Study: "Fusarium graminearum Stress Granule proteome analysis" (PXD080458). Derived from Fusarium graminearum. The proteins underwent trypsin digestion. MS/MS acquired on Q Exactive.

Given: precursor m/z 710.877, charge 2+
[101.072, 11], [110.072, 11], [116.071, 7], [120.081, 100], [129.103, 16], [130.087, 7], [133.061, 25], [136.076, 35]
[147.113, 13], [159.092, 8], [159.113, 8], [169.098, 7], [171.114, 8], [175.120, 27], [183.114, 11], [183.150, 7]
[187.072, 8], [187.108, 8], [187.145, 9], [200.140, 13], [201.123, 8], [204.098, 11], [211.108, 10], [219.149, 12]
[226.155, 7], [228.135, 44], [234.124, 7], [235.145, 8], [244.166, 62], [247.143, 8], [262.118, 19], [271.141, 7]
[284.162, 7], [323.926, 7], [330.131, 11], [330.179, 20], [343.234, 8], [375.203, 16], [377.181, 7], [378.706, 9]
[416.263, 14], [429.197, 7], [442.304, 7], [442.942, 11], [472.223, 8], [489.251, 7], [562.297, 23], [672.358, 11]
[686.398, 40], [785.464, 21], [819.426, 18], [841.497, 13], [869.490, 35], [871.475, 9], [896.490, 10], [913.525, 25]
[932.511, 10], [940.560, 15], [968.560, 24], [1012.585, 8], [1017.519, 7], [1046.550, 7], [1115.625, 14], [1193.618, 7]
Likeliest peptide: INFNLFDDVVPK
How sure: 0.99
PTMs: none
Monoisotopic mass: 1419.7398 Da
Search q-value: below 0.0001
Protein match: Peptidyl-prolyl cis-trans isomerase (FUG_LOCUS258139, A0A4V6J9D7)
Location: 80-91
Organism: Gibberella zeae
What each peak is:
* 120.081 = immonium F
* 244.166 = y2
* 228.135 = b2
* 819.426 = y7
* 129.103 = y1-H2O
* 375.203 = b3
* 147.113 = y1
* 200.140 = a2
* 672.358 = y6
* 330.131 = int(DDV)
* 211.108 = b2-NH3
* 932.511 = y8
* 343.234 = y3
* 472.223 = b4-NH3
* 1193.618 = y10
* 130.087 = y1-NH3
* 429.197 = int(DDVV)
* 226.155 = y2-H2O
* 1046.550 = y9
* 489.251 = b4
* 442.304 = y4